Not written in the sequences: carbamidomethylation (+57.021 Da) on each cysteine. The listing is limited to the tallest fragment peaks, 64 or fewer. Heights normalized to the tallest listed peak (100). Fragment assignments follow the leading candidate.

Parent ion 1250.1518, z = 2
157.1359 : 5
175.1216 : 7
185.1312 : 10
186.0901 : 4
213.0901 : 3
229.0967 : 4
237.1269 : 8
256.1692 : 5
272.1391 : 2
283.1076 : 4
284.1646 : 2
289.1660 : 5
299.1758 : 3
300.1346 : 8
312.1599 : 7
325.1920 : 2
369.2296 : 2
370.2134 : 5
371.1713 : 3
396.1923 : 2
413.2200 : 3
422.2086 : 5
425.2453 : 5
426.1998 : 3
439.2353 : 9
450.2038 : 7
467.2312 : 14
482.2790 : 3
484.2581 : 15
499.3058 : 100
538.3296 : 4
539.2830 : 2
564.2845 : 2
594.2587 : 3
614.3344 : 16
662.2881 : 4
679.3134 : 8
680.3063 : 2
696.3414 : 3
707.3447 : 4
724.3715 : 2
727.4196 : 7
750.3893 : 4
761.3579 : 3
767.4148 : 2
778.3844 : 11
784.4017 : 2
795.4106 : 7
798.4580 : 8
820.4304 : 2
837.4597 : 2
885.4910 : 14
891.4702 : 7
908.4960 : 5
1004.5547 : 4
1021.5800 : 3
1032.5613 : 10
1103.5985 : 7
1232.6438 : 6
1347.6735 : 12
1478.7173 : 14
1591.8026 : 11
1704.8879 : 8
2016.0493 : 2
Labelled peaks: y4 at 499.3058, y5 at 614.3344, b5 at 484.2581, b5-NH3 at 467.2312, y13 at 1478.7173, y8 at 885.4910, y12 at 1347.6735, b8-NH3 at 778.3844, y14 at 1591.8026, y9 at 1032.5613, b2 at 185.1312, internal ANN at 300.1346, b7-NH3 at 679.3134, y7 at 798.4580, y15 at 1704.8879, y6 at 727.4196, internal PDV at 312.1599, y10 at 1103.5985, b9-NH3 at 891.4702, b8 at 795.4106, y1 at 175.1216, y11 at 1232.6438, a2 at 157.1359, b3 at 256.1692, b9 at 908.4960, internal PDVL at 425.2453, b4 at 370.2134, y2 at 289.1660, internal NN at 229.0967, internal PDVLL at 538.3296, internal AN at 186.0901, b10-NH3 at 1004.5547, internal LAN at 299.1758, internal PD at 213.0901, y4-NH3 at 482.2790, b7 at 696.3414, b10 at 1021.5800, internal LANN at 413.2200, y2-NH3 at 272.1391, internal PLN at 325.1920, y18 at 2016.0493, a8 at 767.4148, b6-NH3 at 564.2845
Peptide call: ALANNPDVLLMDEAFSALDPLNR 0.99
Modifications: none
Molecular formula: C109H175N29O36S
Matched intensity: 84%
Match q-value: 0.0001

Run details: Sample details: material: bacterial cells; medium: meat simulation medium; time: exponential growth phase. Digestion protease: trypsin. Spectra from Q Exactive HF-X, fragmentation method HCD.